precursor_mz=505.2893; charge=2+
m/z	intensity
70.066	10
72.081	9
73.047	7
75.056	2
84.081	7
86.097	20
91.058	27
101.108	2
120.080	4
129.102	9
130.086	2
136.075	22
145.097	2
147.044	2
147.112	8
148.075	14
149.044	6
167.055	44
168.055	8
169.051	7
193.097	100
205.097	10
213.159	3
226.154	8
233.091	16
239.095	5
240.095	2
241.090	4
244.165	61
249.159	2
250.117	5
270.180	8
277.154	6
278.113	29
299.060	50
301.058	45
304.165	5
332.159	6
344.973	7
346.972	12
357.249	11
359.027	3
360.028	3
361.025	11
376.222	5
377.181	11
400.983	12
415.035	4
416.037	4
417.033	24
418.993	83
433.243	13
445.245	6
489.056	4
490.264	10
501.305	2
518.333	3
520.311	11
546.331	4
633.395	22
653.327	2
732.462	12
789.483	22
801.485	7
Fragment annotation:
147.112 → y1
244.165 → y2
357.249 → y3
520.311 → y4
633.395 → y5
732.462 → y6
789.483 → y7
278.113 → b2
377.181 → b3
490.264 → b4
653.327 → b5
129.102 → y1-H2O
130.086 → y1-NH3
226.154 → y2-H2O
193.097 → a1
250.117 → a2
213.159 → VI internal
249.159 → IY-CO internal
270.180 → GVI internal
277.154 → IY internal
376.222 → VIY internal
433.243 → GVIY internal
70.066 → imm P
72.081 → imm V
84.081 → imm K-NH3
86.097 → imm L/I
101.108 → imm K
136.075 → imm Y
Candidates, best first:
* (+57.02)-YGVIYLPK [85%]
Chemical formula: C50H76N10O12
Monoisotopic mass: 1008.5644 Da
Precursor mass error: -0.4 ppm
Intensity explained: 49%
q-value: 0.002
Measured neutral mass: 1008.564 Da
Order not fixed by the main ion series: none

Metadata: The sample was taken from Flavobacterium johnsoniae. Conditions of this sample: strain: CJ1827 (streptomycin-resistant derivative of ATCC 17061); material: cell lysate; medium: Casitone Yeast Extract (CYE); extract: anti-GFP co-immunoprecipitation after DSSO cross-linking. The digest was prepared with trypsin. Analysis was carried out on Q Exactive Plus. Fragments with a clear isotope pattern were recalculated as singly charged ions.